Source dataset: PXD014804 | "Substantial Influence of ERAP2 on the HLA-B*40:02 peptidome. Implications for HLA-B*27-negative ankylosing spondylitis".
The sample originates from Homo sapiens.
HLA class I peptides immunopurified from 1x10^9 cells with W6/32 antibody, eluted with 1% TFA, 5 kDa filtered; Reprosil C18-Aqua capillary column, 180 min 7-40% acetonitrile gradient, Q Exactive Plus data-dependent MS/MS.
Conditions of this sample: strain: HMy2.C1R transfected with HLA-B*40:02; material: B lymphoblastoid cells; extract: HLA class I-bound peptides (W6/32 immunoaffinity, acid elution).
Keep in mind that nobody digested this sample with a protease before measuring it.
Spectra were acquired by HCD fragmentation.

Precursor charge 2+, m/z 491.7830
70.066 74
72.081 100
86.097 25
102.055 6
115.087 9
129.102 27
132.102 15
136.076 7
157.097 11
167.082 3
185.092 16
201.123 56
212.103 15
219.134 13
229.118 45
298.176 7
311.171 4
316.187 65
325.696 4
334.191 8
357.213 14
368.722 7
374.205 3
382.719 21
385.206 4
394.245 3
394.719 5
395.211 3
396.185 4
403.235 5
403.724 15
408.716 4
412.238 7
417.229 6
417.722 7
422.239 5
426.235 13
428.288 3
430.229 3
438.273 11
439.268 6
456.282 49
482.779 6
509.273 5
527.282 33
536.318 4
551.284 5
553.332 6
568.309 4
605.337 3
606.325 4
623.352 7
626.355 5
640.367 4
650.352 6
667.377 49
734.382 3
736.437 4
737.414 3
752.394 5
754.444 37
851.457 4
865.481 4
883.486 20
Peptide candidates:
#1 VEKVPNPSL	99%
PTMs: none
Explained intensity: 85%
Bond coverage: 8 of 8
Species: Homo sapiens
Observed mass: 981.551 Da
Marked peaks: y(1) at 132.102 | y(2) at 219.134 | y(3) at 316.187 | y(4) at 430.229 | y(5) at 527.282 | y(6) at 626.355 | y(7) at 754.444 | y(8) at 883.486 | b(2) at 229.118 | b(3) at 357.213 | b(4) at 456.282 | b(5) at 553.332 | b(6) at 667.377 | b(6) 2+ at 334.191 | b(7) 2+ at 382.719 | b(8) at 851.457 | b(8) 2+ at 426.235 | y(3)-H2O at 298.176 | y(5)-H2O at 509.273 | y(7)-H2O at 736.437 | y(7)-NH3 at 737.414 | y(7)-H2O 2+ at 368.722 | y(8)-H2O at 865.481 | b(4)-H2O at 438.273 | b(6)-NH3 at 650.352 | b(7)-NH3 2+ at 374.205 | b(8)-H2O 2+ at 417.229 | b(8)-NH3 2+ at 417.722 | a(2) at 201.123 | a(4) at 428.288 | parent-H2O 2+ at 482.779 | PS-CO internal at 157.097 | PS-H2O internal at 167.082 | PS internal at 185.092 | PN internal at 212.103 | VPN internal at 311.171 | PNPS internal at 396.185 | KVPN internal at 439.268 | imm. P at 70.066 | imm. V at 72.081 | imm. L/I at 86.097 | imm. E at 102.055